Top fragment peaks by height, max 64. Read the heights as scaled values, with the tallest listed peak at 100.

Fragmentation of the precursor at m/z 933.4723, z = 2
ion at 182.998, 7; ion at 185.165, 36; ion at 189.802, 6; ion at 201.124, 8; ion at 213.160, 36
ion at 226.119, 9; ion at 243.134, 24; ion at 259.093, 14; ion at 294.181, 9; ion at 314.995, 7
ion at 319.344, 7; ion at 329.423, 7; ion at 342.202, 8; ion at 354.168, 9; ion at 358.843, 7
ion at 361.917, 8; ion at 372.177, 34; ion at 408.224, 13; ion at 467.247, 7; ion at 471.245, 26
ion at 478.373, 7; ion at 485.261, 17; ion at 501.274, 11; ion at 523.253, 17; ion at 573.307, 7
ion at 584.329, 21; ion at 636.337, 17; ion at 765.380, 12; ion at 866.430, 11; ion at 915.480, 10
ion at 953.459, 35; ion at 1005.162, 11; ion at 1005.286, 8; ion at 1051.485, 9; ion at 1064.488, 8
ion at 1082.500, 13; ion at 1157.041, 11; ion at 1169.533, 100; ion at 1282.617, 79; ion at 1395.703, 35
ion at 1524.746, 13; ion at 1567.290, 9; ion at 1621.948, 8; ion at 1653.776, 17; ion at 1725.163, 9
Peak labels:
mz,ion
294.181,y2 +FK
408.224,y3 +N
523.253,y4 +D
636.337,y5 +L
765.380,y6 +E
866.430,y7 +T
953.459,y8 +S
1082.500,y9 +E
1169.533,y10 +S
1282.617,y11 +L
1395.703,y12 +L
1524.746,y13 +E
1653.776,y14 +E
213.160,b2 +VL
342.202,b3 +E
471.245,b4 +E
584.329,b5 +L
1064.488,y9-H2O
185.165,a2
201.124,internal LS
243.134,internal LE
259.093,internal EE
354.168,internal LEE-H2O
372.177,internal LEE
485.261,internal LEEL
Ranked matches:
1. VLEELLSESTELDNFK, probability 0.99
Monoisotopic mass: 1864.9306 Da | Explained intensity: 79% | Bond coverage: 13 of 15 | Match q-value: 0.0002 | Organism: Saccharomyces cerevisiae | Measured neutral mass: 1864.930 Da | Order not fixed by the main ion series: V1-L2, F15-K16

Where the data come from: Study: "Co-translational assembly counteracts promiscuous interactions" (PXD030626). Source species: Saccharomyces cerevisiae. The digesting enzyme was trypsin. What were the spectra measured on? Orbitrap Fusion Lumos. Fragment m/z values are singly charged equivalents where a charge could be assigned, and as recorded otherwise.